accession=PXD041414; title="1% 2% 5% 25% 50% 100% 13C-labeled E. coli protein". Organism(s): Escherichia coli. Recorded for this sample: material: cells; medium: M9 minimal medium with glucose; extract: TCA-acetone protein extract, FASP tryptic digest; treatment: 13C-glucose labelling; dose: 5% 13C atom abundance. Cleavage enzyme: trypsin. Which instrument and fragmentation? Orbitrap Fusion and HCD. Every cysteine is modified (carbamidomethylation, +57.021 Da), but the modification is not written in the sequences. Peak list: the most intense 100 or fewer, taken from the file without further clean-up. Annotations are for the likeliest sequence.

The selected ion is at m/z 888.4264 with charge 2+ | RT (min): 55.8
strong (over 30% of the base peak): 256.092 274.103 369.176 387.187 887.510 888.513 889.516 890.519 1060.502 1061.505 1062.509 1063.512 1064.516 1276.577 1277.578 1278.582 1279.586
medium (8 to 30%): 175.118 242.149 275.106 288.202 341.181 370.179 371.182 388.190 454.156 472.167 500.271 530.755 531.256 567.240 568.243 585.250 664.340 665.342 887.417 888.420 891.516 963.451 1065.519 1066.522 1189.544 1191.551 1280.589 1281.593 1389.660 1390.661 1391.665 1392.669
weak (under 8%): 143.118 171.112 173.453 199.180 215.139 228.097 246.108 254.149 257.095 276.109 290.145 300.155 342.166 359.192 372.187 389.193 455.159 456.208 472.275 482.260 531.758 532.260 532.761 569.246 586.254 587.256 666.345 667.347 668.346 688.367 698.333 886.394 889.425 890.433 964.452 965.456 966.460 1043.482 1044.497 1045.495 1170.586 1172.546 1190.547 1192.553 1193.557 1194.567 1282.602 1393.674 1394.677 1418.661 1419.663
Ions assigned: 175.118: y1, 290.145: y2, 664.340: y5, 963.451: y8, 1060.502: y9, 530.755: y9^2+, 1189.544: y10, 1276.577: y11, 1389.660: y12, 274.103: b3, 387.187: b4, 500.271: b5, 1043.482: y9-NH3, 256.092: b3-H2O, 369.176: b4-H2O, 482.260: b5-H2O, 698.333: b7-H2O, 246.108: a3, 359.192: a4, 472.275: a5, 888.420: prec^2+, 215.139: int(TL), 257.095: b3-H2O iso1, 275.106: b3 iso1, 370.179: b4-H2O iso1, 388.190: b4 iso1, 531.256: y9^2+ iso1, 531.758: y9^2+ iso2, 532.260: y9^2+ iso3, 665.342: y5 iso1, 666.345: y5 iso2, 667.347: y5 iso3, 964.452: y8 iso1, 965.456: y8 iso2, 966.460: y8 iso3, 1061.505: y9 iso1, 1062.509: y9 iso2, 1063.512: y9 iso3, 1190.547: y10 iso1, 1191.551: y10 iso2, 1192.553: y10 iso3, 1277.578: y11 iso1, 1278.582: y11 iso2, 1279.586: y11 iso3, 1390.661: y12 iso1, 1391.665: y12 iso2, 1392.669: y12 iso3
Putative IDs:
#1 DGTLISEPPSDFQVDR (very strong)
Chemical formula: C76H118N20O29 | Theoretical neutral mass: 1774.8374 Da | Backbone bonds with an ion: 9 of 15 | Measured neutral mass: 1774.838 Da | Order not shown by the fragments: D1-T3, P9-D11, F12-V14